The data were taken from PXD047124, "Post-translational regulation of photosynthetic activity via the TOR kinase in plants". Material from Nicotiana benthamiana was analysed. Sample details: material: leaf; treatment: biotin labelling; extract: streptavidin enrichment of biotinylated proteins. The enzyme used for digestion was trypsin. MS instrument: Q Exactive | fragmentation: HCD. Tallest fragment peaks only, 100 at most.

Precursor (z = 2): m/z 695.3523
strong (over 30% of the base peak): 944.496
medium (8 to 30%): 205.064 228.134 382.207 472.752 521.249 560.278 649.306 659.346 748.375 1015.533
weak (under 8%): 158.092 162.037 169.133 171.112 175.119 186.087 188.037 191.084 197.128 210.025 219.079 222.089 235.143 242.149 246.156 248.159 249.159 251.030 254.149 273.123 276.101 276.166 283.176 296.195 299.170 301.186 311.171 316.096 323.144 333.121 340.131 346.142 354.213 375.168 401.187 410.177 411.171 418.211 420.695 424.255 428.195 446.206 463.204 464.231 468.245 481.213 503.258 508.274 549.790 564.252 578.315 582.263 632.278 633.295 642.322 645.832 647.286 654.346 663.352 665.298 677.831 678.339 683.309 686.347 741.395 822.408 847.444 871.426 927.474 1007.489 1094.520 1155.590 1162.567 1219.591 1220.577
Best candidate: GIGM(+15.99)APVVQGGMTR
Match confidence: firm
Mods: oxidation on M4 | Formula: C57H100N18O18S2 | Error: -0.3 ppm | Explained intensity: 74% | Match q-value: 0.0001 | Protein: Protein PLANT CADMIUM RESISTANCE 2 (LOC107811547, A0A1S4BT66) | Measured neutral mass: 1388.690 Da
Marked peaks: 158.092 is y1-NH3, 169.133 is PV-CO internal, 171.112 is b2, 175.119 is y1, 186.087 is QG internal, 191.084 is M(+15.99)A-CO internal, 197.128 is PV internal, 205.064 is GM(+15.99) internal, 219.079 is M(+15.99)A internal, 228.134 is b3, 276.101 is GM(+15.99)A internal, 276.166 is y2, 296.195 is PVV internal, 311.171 is b4-CH4SO, 375.168 is b4, 382.207 is b5-CH4SO, 418.211 is a5, 424.255 is PVVQ internal, 428.195 is b5-H2O, 446.206 is b5, 464.231 is y4, 472.752 is y9 2+, 508.274 is y10 2+, 521.249 is y5, 632.278 is y6-NH3, 642.322 is b7, 649.306 is y6, 663.352 is precursor-CH4SO 2+, 686.347 is precursor-H2O 2+, 741.395 is b8, 748.375 is y7, 847.444 is y8, 927.474 is y9-NH3, 944.496 is y9, 1015.533 is y10, 1155.590 is y12-CH4SO, 1162.567 is y11, 1219.591 is y12